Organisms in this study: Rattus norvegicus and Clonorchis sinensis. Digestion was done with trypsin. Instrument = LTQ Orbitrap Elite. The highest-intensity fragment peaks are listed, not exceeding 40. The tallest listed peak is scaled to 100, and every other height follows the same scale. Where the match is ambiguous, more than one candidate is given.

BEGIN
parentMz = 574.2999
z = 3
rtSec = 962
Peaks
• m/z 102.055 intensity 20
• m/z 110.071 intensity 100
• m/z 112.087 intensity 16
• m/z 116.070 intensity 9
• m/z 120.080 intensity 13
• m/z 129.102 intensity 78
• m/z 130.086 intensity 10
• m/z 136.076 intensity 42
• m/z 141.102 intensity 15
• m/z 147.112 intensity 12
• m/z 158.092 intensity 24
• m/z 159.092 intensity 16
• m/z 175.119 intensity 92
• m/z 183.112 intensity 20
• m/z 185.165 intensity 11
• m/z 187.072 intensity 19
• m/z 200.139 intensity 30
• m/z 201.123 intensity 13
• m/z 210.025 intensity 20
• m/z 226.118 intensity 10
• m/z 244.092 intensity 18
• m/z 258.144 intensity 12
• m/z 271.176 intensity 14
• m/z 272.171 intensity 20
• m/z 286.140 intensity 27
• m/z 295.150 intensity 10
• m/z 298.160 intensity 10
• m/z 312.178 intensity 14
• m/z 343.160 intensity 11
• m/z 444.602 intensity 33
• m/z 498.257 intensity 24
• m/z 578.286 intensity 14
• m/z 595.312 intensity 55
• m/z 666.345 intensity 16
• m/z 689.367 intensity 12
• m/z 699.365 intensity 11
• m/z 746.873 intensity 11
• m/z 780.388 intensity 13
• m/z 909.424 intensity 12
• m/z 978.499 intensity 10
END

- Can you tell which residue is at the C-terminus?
  Arginine (R).

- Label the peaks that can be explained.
  y1	175.119
y2	312.178
y3	498.257
y4	595.312
y4++	298.160
y5	666.345
y6	780.388
y7	909.424
b6	699.365
y1-NH3	158.092
y2-NH3	295.150
y4-NH3	578.286
a2	201.123
int NE	244.092
int NEV	343.160
E immonium	102.055
H immonium	110.071
R-NH3 immonium	112.087
W immonium	159.092

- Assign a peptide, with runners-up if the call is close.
  IDKNEVLENAPWHR
Estimated confidence: 99%

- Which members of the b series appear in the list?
  b6.

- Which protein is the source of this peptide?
  SH3 domain-containing protein (CSKR_110978, A0A8T1ME83, Clonorchis sinensis), residues 64 to 77.

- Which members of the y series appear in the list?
  y1, y2, y3, y4, y5, y6 and y7.